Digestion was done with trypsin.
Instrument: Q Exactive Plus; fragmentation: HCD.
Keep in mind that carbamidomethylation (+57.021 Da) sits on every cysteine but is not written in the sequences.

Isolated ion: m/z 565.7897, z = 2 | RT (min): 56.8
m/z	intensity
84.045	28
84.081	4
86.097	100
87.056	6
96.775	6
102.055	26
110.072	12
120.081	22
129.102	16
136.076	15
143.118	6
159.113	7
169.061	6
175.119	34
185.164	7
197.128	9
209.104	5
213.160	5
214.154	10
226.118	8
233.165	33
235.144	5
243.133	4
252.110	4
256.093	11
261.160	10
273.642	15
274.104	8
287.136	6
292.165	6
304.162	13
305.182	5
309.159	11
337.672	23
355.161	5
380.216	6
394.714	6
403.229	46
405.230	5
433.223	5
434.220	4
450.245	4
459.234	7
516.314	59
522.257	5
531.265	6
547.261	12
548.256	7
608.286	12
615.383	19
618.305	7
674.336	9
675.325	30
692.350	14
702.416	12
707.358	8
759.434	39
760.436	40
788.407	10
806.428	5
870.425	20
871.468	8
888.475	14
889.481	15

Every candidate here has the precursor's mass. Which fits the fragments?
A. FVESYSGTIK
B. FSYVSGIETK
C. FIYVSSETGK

Answer: C

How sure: confident, 99%
Assigned peaks:
- imm L/I, 86.10
- a2, 233.17
- imm E-H2O, 84.05
- imm E, 102.06
- imm F, 120.08
- y8, 870.43
- y1-H2O, 129.10
- imm Y, 136.08
- y6, 608.29
- b2, 261.16
- y7, 707.36
- y3, 305.18
- y4, 434.22
- imm K-NH3, 84.08
Further peaks fit a co-eluting peptide: QIAHNAGLEGSVIVER [z=3] - y1 175.12, y2 304.16, y3 403.23, b4 450.25, y4 516.31, y5 615.38, b7 692.35, y6 702.42, y7 759.43, y8 888.48